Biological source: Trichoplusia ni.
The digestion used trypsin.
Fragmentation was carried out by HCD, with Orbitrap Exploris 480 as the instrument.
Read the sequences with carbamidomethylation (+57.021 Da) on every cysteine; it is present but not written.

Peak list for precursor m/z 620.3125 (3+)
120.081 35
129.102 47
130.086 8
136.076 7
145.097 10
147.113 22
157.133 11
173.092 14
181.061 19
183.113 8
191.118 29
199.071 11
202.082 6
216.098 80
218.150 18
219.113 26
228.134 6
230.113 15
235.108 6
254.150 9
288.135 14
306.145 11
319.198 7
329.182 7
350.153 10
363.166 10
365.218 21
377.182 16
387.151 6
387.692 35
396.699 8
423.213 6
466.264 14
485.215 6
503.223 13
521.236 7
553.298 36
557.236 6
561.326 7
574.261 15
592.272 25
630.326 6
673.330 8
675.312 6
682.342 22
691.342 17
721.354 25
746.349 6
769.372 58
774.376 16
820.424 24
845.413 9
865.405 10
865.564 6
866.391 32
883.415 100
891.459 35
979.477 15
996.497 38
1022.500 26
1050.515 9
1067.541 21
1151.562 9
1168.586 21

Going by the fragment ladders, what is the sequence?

Precursor neutral mass is 1857.916 Da (m/z 620.3125, charge state 3+).

y ladder, starting at 19.018 for water plus a proton, read from the C-terminus:
y1 147.113: +128.095 = K
y2 218.150: +71.037 = A
y3 365.218: +147.068 = F
y4 466.264: +101.046 = T
y5 553.298: +87.034 = S
y6 682.342: +129.044 = E
y7 769.372: +87.030 = S
y8 883.415: +114.043 = N
y9 996.497: +113.082 = L/I
y10 1067.541: +71.044 = A
y11 1168.586: +101.045 = T
Mass difference, last y ion to MH+: 690.34 = a stretch of undetermined residues

The b series goes from the N-terminus, and its starting value is a proton (1.007):
b2 216.098: +215.091 = a gap that could be N + T, or Q + S
b3 363.166: +147.068 = F
b5 521.236: +158.070 = a gap that could be A + S, or G + T
b6 592.272: +71.036 = A
b7 691.342: +99.070 = V

From these steps alone: [gap 215.091]F[gap 158.070]AVTALNSESTFAK. Each L may be isoleucine.

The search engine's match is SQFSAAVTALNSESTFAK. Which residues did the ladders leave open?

The gap of 215.091 is SQ, calculated 215.091.
The gap of 158.070 is SA, calculated 158.069.
Peptide mass: 1857.911 Da (calculated).

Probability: 99%
Ion assignments: y1 at 147.113; y2 at 218.150; y3 at 365.218; y3++ at 183.113; y4 at 466.264; y5 at 553.298; y6 at 682.342; y7 at 769.372; y8 at 883.415; y9 at 996.497; y10 at 1067.541; y11 at 1168.586; b2 at 216.098; b3 at 363.166; b5 at 521.236; b6 at 592.272; b7 at 691.342; y1-H2O at 129.102; y1-NH3 at 130.086; y8-H2O at 865.405; y8-NH3 at 866.391; y9-NH3 at 979.477; y10-NH3 at 1050.515; y11-NH3 at 1151.562; b2-NH3 at 199.071; b5-H2O at 503.223; b6-H2O at 574.261; b7-H2O at 673.330; b8-H2O at 774.376; b9-H2O at 845.413; int. TA-CO at 145.097; int. TA at 173.092; int. FA-CO at 191.118; int. NS at 202.082; int. FA at 219.113; int. LN at 228.134; int. SAA at 230.113; int. FS at 235.108; int. FSA-H2O at 288.135; int. FSA at 306.145; int. SAAV at 329.182; int. FSAA at 377.182; imm(F) at 120.081